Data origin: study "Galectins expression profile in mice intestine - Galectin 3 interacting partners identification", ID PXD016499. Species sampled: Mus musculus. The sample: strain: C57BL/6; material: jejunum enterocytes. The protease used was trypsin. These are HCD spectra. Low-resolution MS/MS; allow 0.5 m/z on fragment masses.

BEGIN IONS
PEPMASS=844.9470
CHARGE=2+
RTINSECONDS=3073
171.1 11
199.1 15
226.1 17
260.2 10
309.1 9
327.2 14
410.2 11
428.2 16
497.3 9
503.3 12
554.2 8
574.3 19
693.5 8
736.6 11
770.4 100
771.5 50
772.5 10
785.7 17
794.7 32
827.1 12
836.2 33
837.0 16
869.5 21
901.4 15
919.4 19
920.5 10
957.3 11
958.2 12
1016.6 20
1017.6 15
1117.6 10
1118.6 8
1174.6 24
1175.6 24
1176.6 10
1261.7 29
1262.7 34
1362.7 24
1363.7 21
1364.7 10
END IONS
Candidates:
#1 TPQTSGTFVPVANELK (99%)
Modified residues: none | Chemical formula: C75H121N19O25 | Calculated mass: 1687.8781 Da | Precursor mass error: +0.8 ppm | Backbone bonds with an ion: 12 of 15 | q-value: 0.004 | From protein: Unconventional myosin-Id (Myo1d, Q5SYD0) | Position in protein: 834-849 | Taxon: Mus musculus | Precursor neutral mass: 1687.879 Da | Termini: one end was not made by the enzyme | Residues whose order the peaks leave open: P10-V11, N13-E14, L15-K16
Peak labels:
- 770.4: y7
- 771.5: y7 iso1
- 836.2: p-H2O++
- 794.7: y15++
- 1261.7: y12
- 1362.7: y13
- 1174.6: y11
- 869.5: y8
- 1363.7: y13 iso1
- 1016.6: y9
- 574.3: y5
- 919.4: b9
- 428.2: b4
- 199.1: b2
- 901.4: b9-H2O
- 1017.6: y9 iso1
- 327.2: b3
- 503.3: y4
- 410.2: b4-H2O
- 171.1: a2
- 260.2: y2
- 920.5: b9 iso1
- 1117.6: y10
- 309.1: b3-H2O
- 497.3: b5-H2O
- 554.2: b6-H2O
- 1118.6: y10 iso1